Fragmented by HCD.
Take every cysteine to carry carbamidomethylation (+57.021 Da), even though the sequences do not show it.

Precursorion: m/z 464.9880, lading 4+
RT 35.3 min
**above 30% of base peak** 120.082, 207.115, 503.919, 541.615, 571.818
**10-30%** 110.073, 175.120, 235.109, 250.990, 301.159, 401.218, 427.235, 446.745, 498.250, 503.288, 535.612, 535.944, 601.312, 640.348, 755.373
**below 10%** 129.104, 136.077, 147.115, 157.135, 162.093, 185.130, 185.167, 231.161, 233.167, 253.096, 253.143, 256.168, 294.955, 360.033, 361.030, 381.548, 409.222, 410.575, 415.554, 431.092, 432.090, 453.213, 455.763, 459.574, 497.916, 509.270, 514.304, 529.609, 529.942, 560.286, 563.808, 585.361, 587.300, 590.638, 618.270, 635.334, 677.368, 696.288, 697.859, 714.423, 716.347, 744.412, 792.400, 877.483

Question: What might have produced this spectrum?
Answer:
- SFLDDHHLTRPHPER, 99%

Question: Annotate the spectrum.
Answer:
110.073	H immonium
120.082	F immonium
175.120	y1+
207.115	a2+
235.109	b2+
253.096	internal DH
381.548	y9+++
401.218	y3+
427.235	y10+++
446.745	y7++
503.288	y8++
503.919	y12+++
541.615	y13+++
571.818	y9++
590.638	y14+++
635.334	y5+
640.348	y10++
697.859	y11++
755.373	y12++

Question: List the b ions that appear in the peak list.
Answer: b2.

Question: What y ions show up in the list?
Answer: y1, y3, y5, y7, y8, y9, y10, y11, y12, y13 and y14.